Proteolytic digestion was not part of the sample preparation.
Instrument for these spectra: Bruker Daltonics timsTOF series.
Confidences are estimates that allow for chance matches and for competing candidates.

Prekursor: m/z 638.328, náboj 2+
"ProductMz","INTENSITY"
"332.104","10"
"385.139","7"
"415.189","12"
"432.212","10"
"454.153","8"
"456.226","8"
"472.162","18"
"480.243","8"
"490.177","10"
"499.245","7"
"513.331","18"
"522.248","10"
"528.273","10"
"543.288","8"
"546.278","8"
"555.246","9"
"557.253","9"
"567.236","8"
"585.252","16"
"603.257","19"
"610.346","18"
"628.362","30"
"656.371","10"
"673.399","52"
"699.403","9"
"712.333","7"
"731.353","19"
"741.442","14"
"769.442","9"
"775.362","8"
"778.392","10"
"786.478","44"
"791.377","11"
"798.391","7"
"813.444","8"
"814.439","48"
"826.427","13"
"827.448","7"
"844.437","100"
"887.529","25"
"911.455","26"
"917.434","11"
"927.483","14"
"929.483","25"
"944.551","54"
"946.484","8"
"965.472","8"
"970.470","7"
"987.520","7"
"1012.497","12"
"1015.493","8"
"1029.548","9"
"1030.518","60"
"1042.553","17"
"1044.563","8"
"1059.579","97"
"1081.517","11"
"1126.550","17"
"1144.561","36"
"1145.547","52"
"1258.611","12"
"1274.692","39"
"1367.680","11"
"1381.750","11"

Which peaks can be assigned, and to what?
673.399 → y5
786.478 → y6
887.529 → y7
944.551 → y8
1059.579 → y9
332.104 → b3
490.177 → b5
603.257 → b6
731.353 → b7
844.437 → b8
1030.518 → b9
1144.561 → b10
415.189 → y3-NH3
528.273 → y4-NH3
656.371 → y5-NH3
1042.553 → y9-NH3
472.162 → b5-H2O
585.252 → b6-H2O
826.427 → b8-H2O
1012.497 → b9-H2O
1126.550 → b10-H2O

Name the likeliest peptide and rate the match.
SEDGTLKLWNL
How sure: 0.99

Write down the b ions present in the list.
b3, b5, b6, b7, b8, b9 and b10.

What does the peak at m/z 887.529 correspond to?
The signal at m/z 887.529 corresponds to y7, namely the last 7 residues (TLKLWNL), charge 1+.

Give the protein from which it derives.
Striatin-4 (STRN4, Q9NRL3), residues 457 to 467.